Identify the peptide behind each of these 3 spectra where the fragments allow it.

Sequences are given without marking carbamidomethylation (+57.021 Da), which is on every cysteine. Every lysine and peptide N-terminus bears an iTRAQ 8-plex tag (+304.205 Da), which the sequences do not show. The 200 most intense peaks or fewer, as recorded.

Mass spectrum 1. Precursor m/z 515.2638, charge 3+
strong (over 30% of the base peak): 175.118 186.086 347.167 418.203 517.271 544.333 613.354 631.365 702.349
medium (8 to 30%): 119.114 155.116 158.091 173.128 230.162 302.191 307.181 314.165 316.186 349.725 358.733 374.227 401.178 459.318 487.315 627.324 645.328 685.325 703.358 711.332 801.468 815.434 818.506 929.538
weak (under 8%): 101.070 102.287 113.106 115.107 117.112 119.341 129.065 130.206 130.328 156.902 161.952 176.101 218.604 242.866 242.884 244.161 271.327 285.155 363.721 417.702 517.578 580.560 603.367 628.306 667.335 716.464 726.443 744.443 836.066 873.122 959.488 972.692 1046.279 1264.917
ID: S(+79.97)IGSIGQVAGDR (very strong)
Peak assignments: 175.118: y1; 347.167: y3; 418.203: y4; 517.271: y5; 645.328: y6; 702.349: y7; 815.434: y8; 959.488: y10; 158.091: y1-NH3; 401.178: y4-NH3; 627.324: y6-H2O; 628.306: y6-NH3; 314.165: y6-H2O++; 685.325: y7-NH3; 487.315: b2-H3PO4; 544.333: b3-H3PO4; 631.365: b4-H3PO4; 711.332: b4-H2O; 801.468: b6-H3PO4; 929.538: b7-H3PO4; 129.065: internal AG; 186.086: internal GQ; 285.155: internal GQV; 101.070: imm(Q); 113.106: tag reporter; 115.107: tag reporter; 117.112: tag reporter; 119.114: tag reporter; 703.358: y7 iso1

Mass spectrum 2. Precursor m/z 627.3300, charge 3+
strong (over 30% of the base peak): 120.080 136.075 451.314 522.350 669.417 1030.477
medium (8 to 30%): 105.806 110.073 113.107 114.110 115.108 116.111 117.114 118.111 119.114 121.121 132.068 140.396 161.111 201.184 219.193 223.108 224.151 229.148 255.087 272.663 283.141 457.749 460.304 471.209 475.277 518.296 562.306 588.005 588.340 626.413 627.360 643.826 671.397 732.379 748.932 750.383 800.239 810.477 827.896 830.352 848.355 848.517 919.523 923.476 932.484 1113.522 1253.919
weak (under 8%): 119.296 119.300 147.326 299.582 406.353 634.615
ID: S(+79.97)TSSTLSYFAK (very weak); or ST(+79.97)SSTLSYFAK (very weak); or STS(+79.97)STLSYFAK (very weak); or STSS(+79.97)TLSYFAK (very weak)
These differ only in where the modification sits.
Peak assignments for the first candidate: 451.314: y1; 522.350: y2; 669.417: y3; 848.355: b5; 475.277: b2-H3PO4; 562.306: b3-H3PO4; 750.383: b5-H3PO4; 830.352: b5-H2O; 136.075: imm(Y); 113.107: tag reporter; 114.110: tag reporter; 115.108: tag reporter; 116.111: tag reporter; 117.114: tag reporter; 118.111: tag reporter; 119.114: tag reporter; 121.121: tag reporter

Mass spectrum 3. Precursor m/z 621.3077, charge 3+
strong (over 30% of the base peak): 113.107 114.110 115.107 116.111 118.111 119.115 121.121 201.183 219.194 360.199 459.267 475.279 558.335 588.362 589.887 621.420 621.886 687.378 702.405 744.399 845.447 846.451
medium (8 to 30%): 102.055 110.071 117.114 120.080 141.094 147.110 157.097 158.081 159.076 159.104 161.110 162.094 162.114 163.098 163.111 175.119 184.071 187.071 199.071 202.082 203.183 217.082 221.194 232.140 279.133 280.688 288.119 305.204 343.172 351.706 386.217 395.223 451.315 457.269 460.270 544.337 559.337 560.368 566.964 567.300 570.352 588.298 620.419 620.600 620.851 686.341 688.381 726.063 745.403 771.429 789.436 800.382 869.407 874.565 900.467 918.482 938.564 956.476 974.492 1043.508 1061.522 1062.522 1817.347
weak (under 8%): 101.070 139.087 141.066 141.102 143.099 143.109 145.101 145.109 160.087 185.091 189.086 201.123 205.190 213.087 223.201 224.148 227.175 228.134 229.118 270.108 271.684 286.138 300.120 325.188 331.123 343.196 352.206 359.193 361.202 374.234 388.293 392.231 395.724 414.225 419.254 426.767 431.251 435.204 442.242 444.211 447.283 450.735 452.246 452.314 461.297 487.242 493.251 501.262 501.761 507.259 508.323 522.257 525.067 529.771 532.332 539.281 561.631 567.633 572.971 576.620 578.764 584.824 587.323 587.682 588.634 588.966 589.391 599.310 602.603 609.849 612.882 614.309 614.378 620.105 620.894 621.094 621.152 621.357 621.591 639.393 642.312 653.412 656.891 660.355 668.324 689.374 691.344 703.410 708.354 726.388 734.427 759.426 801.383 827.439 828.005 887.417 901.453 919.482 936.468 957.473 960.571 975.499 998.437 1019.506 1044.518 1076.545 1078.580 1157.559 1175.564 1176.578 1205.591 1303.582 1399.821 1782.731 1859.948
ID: no confident match

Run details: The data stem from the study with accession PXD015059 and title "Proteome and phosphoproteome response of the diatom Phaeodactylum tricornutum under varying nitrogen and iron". organism=Phaeodactylum tricornutum. For these measurements the instrument was LTQ Orbitrap Velos.